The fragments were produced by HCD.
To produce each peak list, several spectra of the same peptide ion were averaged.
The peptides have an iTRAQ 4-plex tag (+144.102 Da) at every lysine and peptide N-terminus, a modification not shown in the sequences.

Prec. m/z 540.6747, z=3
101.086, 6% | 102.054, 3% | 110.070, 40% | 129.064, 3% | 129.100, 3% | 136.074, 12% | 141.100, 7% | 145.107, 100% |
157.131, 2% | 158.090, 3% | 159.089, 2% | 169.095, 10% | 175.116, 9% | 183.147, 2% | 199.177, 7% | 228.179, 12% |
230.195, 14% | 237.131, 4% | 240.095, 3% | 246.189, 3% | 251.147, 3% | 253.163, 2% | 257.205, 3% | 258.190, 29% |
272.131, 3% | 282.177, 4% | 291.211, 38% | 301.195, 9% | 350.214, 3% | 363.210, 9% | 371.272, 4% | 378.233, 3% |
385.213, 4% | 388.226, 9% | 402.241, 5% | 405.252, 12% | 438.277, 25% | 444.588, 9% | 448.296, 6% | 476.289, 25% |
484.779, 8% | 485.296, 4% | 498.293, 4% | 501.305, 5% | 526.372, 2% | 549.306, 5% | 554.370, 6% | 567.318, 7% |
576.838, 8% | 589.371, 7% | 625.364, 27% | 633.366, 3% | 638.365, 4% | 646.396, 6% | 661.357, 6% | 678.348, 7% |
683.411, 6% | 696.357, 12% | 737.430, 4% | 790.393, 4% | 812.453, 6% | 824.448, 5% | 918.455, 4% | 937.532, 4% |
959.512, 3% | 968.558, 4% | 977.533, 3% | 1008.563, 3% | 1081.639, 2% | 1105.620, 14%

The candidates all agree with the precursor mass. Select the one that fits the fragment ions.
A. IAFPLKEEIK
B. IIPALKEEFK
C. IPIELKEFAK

Chosen: B (IIPALKEEFK).

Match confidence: firm, 99%
Peaks accounted for: {"y(1)": 291.211, "y(2)": 438.277, "y(3)": 567.318, "y(4)": 696.357, "y(5)": 968.558, "y(5)(2+)": 484.779, "y(6)": 1081.639, "y(7)(2+)": 576.838, "y(8)(2+)": 625.364, "b(1)": 258.190, "b(2)": 371.272, "y(3)-18": 549.306, "y(4)-18": 678.348, "a(1)": 230.195, "int. IPA": 282.177, "int. PALK": 554.370, "int. PALKE": 683.411, "int. PALKEE": 812.453, "imm. E": 102.054, "whole tag": 145.107}